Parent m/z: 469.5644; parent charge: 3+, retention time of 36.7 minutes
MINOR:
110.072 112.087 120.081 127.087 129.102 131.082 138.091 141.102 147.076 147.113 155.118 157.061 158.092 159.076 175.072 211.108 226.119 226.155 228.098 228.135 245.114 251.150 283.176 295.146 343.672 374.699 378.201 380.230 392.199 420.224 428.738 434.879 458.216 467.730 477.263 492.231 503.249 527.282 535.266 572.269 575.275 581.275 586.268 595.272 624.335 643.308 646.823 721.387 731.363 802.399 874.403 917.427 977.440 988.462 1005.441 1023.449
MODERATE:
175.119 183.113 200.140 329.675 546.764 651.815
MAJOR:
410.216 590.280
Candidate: NLSSADAGRQTMR (0.99)
PTMs: none
Matched intensity: 67%
Precursor neutral mass: 1405.671 Da
Residues the ladder does not order: G8-R9, Q10-M12
Assigned peaks:
y1 175.119
y4 535.266
y6++ 374.699
y7++ 410.216
y8++ 467.730
y9++ 503.249
y10++ 546.764
y11++ 590.280
y12++ 646.823
b2 228.135
y1-NH3 158.092
y6-NH3 731.363
y7-NH3 802.399
y8-NH3 917.427
y9-NH3 988.462
y11-H2O++ 581.275
b2-NH3 211.108
b10-NH3++ 492.231
a2 200.140
SA-CO internal 131.082
SS-CO internal 147.076
SS-H2O internal 157.061
SA internal 159.076
SS internal 175.072
immonium R-NH3 112.087

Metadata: Organism(s): Homo sapiens. Conditions of this sample: material: stimulated saliva; extract: LysC and trypsin digest; method: nano-LC C18 reversed phase, Q Exactive HF, top12 DDA HCD. Fragmentation: HCD.